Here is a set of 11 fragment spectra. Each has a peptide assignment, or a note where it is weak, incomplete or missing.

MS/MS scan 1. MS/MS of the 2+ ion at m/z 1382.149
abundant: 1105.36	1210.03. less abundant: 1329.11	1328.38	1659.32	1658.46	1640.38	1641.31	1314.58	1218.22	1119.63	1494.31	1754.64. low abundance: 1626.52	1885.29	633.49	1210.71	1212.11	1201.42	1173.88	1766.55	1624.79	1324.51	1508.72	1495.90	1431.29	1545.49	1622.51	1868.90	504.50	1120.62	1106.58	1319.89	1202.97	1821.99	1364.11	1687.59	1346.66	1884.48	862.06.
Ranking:
#1 SQEPLPDDDEEFE[Methyl]LPEFVEPFLK: 20%
#2 SQEPLPDDDEE[Methyl]FELPEFVEPFLK: 5%
#3 SQEPLPDDDE[Methyl]EFELPEFVEPFLK: 5%
#4 none of these: 70%
Neutral mass: 2762.283 Da
Fragment annotation (top candidate): y9 = 1105.36, y10-NH3 = 1201.42, y20++ = 1210.03, y10 = 1218.22, y12 = 1508.72, b13 = 1545.49, b14-H2O = 1640.38, b14-H2O isotope = 1641.31, b14 = 1658.46, b14 isotope = 1659.32, y14 = 1766.55, b16 = 1884.48

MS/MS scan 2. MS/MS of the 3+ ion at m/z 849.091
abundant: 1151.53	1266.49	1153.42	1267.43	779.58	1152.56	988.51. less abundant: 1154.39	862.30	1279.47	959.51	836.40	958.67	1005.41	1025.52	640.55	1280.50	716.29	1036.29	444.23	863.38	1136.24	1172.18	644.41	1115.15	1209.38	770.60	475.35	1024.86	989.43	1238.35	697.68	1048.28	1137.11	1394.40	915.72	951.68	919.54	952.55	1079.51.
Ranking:
#1 SRAEAESMYQIKYEE[Methyl]LQSLAGK: 45%
#2 SRAEAESMYQIKYE[Methyl]ELQSLAGK: 45%
Neutral mass: 2544.251 Da
Fragment annotation (top candidate): b4 = 444.23, y5 = 475.35, y11++ = 640.55, b6 = 644.41, b12++ = 697.68, y7 = 716.29, b13++ = 779.58, b8 = 862.30, b8 isotope = 863.38, b15++ = 915.72, y16++ = 951.68, y9 = 988.51, y9 isotope = 989.43, b9 = 1025.52, b17++ = 1036.29, b18++ = 1079.51, b19++ = 1136.24, y10 = 1151.53, y10 isotope = 1152.56, b10 = 1153.42, b10 isotope = 1154.39, b11 = 1266.49, b11 isotope = 1267.43, y11 = 1279.47, y11 isotope = 1280.50

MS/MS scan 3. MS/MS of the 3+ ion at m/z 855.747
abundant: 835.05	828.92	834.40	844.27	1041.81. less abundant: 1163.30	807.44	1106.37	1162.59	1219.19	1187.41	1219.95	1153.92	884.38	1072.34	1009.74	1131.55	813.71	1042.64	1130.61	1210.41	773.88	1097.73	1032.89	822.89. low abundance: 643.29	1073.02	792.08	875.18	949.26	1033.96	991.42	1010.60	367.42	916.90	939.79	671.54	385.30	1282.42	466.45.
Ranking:
#1 KLLEGEESRLESGM[Oxidation]QNM[Dioxidation]SIHTK: 35%
#2 none of these: 65%
Neutral mass: 2564.219 Da
Fragment annotation: y3 = 385.30, b4-H2O = 466.45, b11++ = 643.29, y15++ = 884.38, b17++ = 991.42, y18++ = 1041.81, y19++ = 1106.37, y20++ = 1162.59, b21++ or y21-H2O++ = 1210.41, y21++ = 1219.19

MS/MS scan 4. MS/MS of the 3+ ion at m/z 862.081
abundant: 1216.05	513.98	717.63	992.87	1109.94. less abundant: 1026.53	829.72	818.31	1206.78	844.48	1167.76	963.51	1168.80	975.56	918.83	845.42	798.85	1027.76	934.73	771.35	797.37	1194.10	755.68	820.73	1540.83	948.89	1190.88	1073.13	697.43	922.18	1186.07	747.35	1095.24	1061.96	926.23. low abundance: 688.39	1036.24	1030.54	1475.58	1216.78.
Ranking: unidentified
Neutral mass: 2583.221 Da

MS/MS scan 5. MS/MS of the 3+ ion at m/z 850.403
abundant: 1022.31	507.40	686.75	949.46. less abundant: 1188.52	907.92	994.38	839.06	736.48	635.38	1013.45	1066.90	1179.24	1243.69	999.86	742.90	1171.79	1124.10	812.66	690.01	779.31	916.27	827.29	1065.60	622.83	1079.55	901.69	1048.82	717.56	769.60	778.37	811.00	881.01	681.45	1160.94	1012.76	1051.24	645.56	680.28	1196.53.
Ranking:
#1 [Delta:H(2)C(2)]-LQEDKEQM[Oxidation]AQQLAEETQGFQR: 80%
#2 none of these: 20%
Neutral mass: 2548.187 Da
Fragment annotation: y4 = 507.40, y5 = 635.38, y17+++ = 680.28, b11++ = 686.75, y6 = 736.48, b12++ = 742.90, b13-H2O++ or b6 = 769.60, b13++ = 778.37, y14++ = 827.29, y8 = 994.38, b17++ = 1022.31, y9 = 1065.60, b19++ = 1124.10, b20-H2O++ = 1179.24, b20++ = 1188.52, b10 = 1243.69

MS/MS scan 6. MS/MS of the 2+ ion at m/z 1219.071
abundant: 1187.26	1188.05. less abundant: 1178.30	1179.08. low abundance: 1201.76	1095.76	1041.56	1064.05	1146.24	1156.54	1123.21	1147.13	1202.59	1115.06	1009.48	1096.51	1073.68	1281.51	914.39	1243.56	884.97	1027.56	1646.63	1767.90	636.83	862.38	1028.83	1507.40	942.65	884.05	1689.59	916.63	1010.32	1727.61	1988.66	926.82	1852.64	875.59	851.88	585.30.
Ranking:
#1 LLEGEESRLESGM[Oxidation]QNM[Dioxidation]SIHTK: 40%
#2 none of these: 60%
Neutral mass: 2436.127 Da
Fragment annotation: y5 = 585.30, y7 = 862.38, b8 = 914.39, b9-H2O = 1009.48, b9-H2O isotope = 1010.32, y18++ = 1041.56, b19++ = 1095.76, b20++ = 1146.24, b10 = 1156.54, b11 = 1243.56, y11 = 1281.51

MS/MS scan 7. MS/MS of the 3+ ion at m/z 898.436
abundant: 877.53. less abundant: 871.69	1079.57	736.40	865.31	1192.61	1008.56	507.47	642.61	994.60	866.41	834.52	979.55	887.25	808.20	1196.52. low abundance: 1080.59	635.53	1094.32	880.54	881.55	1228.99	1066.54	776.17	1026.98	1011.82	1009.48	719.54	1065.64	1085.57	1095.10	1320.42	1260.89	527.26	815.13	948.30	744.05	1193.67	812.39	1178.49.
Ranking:
#1 RLQEDKEQM[Oxidation]AQQLAE[Methyl]ETQGFQR: 70%
#2 RLQEDKEQM[Oxidation]AQQLAEE[Methyl]TQGFQR: 5%
#3 RLQEDKE[Methyl]QM[Oxidation]AQQLAEETQGFQR: 5%
#4 none of these: 20%
Neutral mass: 2692.286 Da
Fragment annotation (top candidate): y4 = 507.47, b4 = 527.26, y5 = 635.53, b5 = 642.61, y6-NH3 = 719.54, y6 = 736.40, b13++ = 808.20, y7 = 865.31, y7 isotope = 866.41, b16++ = 979.55, y8 = 1008.56, y9 = 1079.57, y9 isotope = 1080.59, b18++ = 1094.32, y10 = 1192.61, y10 isotope = 1193.67, b20++ = 1196.52

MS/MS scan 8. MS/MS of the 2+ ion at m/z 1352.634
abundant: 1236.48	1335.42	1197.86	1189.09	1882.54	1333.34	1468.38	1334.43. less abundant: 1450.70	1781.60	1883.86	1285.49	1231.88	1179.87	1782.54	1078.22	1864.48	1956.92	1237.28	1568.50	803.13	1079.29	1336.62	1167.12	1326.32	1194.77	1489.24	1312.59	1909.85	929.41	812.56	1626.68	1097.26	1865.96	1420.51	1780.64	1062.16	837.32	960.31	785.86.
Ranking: no peptide assigned
Neutral mass: 2703.253 Da

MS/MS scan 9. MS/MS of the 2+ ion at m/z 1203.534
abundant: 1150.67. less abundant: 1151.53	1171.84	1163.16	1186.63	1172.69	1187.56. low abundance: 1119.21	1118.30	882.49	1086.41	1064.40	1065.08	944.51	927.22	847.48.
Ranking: no peptide assigned
Neutral mass: 2405.053 Da

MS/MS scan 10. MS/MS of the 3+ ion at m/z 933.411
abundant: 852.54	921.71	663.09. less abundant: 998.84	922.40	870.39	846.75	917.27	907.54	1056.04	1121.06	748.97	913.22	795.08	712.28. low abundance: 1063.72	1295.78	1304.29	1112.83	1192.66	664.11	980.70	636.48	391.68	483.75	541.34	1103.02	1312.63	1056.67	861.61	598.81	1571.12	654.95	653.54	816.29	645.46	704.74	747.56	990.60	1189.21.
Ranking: unassigned
Neutral mass: 2797.211 Da

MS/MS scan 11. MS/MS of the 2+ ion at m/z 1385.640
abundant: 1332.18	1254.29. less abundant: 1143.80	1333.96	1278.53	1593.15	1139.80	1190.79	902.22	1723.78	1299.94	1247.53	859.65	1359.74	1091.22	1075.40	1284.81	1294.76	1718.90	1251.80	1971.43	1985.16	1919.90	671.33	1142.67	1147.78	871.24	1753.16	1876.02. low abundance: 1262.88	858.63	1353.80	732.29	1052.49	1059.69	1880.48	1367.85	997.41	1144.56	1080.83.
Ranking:
#1 LLEDGE[Methyl]DFNLGDALDSSNSM[Oxidation]QTIQK: 20%
#2 LLE[Methyl]DGEDFNLGDALDSSNSM[Oxidation]QTIQK: 15%
#3 none of these: 65%
Neutral mass: 2769.265 Da
Fragment annotation (top candidate): b6 = 671.33, y9 = 1052.49, y10 = 1139.80, b10-H2O = 1142.67, y11 = 1254.29, y12 = 1367.85, b16 = 1718.90, y16 = 1723.78, b18 = 1919.90, y18 = 1985.16

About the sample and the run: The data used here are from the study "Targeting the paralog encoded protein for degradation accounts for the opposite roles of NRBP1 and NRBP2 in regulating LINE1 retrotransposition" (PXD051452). The specimen is from Homo sapiens. The study asks how the paralogous pseudokinases NRBP1 and NRBP2 regulate LINE1 retrotransposition. Endogenous NRBP1/2 was immunoprecipitated from MCF-7 cells with an antibody recognising both proteins and compared with a normal rabbit IgG control, in three replicates, to define the interactome. Digestion was done with trypsin. Fragments were measured at unit resolution, so match them within 0.5 m/z.